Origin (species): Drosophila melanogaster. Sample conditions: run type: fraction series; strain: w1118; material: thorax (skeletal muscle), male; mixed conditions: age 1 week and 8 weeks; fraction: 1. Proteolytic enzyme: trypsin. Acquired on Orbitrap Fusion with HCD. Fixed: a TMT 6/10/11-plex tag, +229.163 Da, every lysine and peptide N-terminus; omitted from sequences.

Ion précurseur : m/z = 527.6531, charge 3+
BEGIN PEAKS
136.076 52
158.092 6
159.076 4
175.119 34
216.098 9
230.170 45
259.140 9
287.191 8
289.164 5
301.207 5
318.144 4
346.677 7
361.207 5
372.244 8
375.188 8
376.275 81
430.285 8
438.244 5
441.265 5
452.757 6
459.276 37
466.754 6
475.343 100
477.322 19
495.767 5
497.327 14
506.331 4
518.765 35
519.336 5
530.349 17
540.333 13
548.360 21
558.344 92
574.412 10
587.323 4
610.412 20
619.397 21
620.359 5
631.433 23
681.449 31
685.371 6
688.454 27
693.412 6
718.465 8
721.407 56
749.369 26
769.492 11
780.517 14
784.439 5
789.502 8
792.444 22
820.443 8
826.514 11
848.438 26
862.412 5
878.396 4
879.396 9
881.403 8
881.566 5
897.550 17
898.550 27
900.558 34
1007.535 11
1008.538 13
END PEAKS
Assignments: 376.275 = y1, 475.343 = y2, 574.412 = y3, 631.433 = y4, 688.454 = y5, 789.502 = y6, 301.207 = b1, 372.244 = b2, 459.276 = b3, 558.344 = b4, 721.407 = b5, 792.444 = b6, 1007.535 = b9, 441.265 = b3-H2O, 540.333 = b4-H2O, 530.349 = a4, 693.412 = a5, 159.076 = int AS, 216.098 = int TGG, 136.076 = Y immonium, 230.170 = whole tag, 1008.538 = b9 iso1
Possible identities:
1. AASVYATGGVVK 99%
Formula: C66[13C]8H123N15[15N]2O20
Monoisotopic mass: 1579.9339 Da
Explained intensity: 56%
Bond coverage: 11 of 11
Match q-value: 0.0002
Species: Drosophila melanogaster
Measured neutral mass: 1579.937 Da
Order not fixed by the main ion series: none